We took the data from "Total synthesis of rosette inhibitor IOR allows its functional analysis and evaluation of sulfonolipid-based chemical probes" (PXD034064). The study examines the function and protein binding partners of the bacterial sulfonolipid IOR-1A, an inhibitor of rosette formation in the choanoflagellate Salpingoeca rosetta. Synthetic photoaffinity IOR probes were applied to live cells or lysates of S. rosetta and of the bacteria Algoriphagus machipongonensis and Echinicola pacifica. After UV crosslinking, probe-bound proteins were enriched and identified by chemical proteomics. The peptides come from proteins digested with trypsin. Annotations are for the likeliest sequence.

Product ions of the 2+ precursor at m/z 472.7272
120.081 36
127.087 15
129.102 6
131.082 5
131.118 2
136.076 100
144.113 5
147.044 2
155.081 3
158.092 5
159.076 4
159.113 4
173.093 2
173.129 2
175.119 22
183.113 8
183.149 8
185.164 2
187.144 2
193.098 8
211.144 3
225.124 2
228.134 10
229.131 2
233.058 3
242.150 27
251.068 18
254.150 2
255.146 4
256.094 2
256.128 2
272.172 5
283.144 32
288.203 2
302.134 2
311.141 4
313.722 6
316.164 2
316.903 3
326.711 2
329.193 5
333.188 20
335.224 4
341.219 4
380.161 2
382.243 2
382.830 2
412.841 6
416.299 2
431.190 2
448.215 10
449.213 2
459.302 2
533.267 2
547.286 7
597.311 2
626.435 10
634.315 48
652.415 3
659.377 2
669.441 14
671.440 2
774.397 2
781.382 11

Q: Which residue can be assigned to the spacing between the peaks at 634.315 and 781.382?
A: Gap of 147.067 observed, consistent with residue mass 147.068 for phenylalanine (F).

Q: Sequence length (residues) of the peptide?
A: The peptide has 8 residues.

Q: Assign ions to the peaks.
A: 175.119 is y1 +R, 333.188 is y3 +SA, 448.215 is y4 +D, 547.286 is y5 +V, 634.315 is y6 +S, 781.382 is y7 +F, 311.141 is b2 +YF, 158.092 is y1-NH3, 229.131 is y2-NH3, 316.164 is y3-NH3, 431.190 is y4-NH3, 380.161 is b3-H2O, 283.144 is a2, 131.082 is int SA-CO, 159.076 is int SA, 302.134 is int SVD, 120.081 is imm F, 136.076 is imm Y

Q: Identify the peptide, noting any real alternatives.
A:
  YFSVDSAR (confidence 0.99)